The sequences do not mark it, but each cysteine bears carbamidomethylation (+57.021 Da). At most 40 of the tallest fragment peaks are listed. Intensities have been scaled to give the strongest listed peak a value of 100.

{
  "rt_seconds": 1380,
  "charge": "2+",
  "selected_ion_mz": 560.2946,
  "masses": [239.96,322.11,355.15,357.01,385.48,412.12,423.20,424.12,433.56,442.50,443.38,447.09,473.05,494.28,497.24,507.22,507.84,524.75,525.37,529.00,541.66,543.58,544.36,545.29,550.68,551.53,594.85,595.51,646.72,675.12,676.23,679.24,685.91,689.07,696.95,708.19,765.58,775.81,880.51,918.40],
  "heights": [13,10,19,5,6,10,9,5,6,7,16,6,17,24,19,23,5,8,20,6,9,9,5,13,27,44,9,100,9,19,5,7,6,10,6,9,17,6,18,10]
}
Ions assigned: y2 322.11, y3 423.20, y4 494.28, y5 595.51, y6 708.19, y7 765.58, y8 880.51, b2 239.96, b3 355.15, b4 412.12, b5 525.37, b5-H2O 507.22, b7-H2O 679.24, a5 497.24, precursor-H2O²⁺ 551.53
Plausible peptides: {"(pyro)-QKDGITATFR": 0.99}
Elemental formula: C49H78N14O16 | Precursor error: +2.3 ppm | Share of listed intensity explained: 60% | Bond coverage: 7 of 9 | Protein match: Carbamoyl phosphate synthase large chain (carB, B2UPH5) | Protein's organism: Akkermansia muciniphila | Stretches of unproven order: Q1-K2, F9-R10

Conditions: The sample comes from Akkermansia muciniphila ATCC BAA-835. Sample conditions: strain: Muc T (ATCC BAA-835); material: cells; genotype: wild type; medium: basal medium with 0.5% purified mucin; time: 15 h. The digesting enzyme was trypsin. Fragmentation by CID; spectra measured on LTQ Orbitrap. Expect fragment mass errors of up to 0.5 m/z.